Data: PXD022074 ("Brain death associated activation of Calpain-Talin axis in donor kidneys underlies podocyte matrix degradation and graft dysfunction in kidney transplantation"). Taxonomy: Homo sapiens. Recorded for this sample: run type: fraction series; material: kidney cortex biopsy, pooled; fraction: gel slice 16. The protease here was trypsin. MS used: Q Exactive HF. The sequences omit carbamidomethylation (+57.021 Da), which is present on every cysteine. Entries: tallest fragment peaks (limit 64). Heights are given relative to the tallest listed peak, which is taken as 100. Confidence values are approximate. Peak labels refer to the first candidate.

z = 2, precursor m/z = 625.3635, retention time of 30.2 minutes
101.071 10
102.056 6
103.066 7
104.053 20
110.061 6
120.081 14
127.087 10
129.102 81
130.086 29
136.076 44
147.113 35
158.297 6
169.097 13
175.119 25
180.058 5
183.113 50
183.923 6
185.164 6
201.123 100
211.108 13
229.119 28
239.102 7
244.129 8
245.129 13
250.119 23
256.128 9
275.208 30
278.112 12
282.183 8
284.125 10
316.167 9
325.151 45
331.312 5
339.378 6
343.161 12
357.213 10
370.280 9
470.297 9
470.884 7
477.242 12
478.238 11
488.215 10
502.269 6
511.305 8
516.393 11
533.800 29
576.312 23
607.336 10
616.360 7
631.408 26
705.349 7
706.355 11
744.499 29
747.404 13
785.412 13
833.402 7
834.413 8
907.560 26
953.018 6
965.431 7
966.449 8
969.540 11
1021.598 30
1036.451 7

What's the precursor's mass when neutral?
A neutral mass of 1248.712 Da follows from (m/z − 1.00728) × 2.

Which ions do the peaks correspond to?
147.113  y1 +K
275.208  y2 +K
516.393  y4 +KI
631.408  y5 +D
744.499  y6 +I
907.560  y7 +Y
1021.598  y8 +N
511.305  y8++
229.119  b2 +EV
343.161  b3 +N
129.102  y1-H2O
130.086  y1-NH3
370.280  y3-H2O
211.108  b2-H2O
325.151  b3-H2O
488.215  b4-H2O
102.056  a1
201.123  a2
616.360  precursor-H2O++
244.129  int DK
250.119  int NY-CO
278.112  int NY
357.213  int IDK
470.297  int IDKI
136.076  Y immonium

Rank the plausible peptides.
EVNYIDKIKK, probability 99%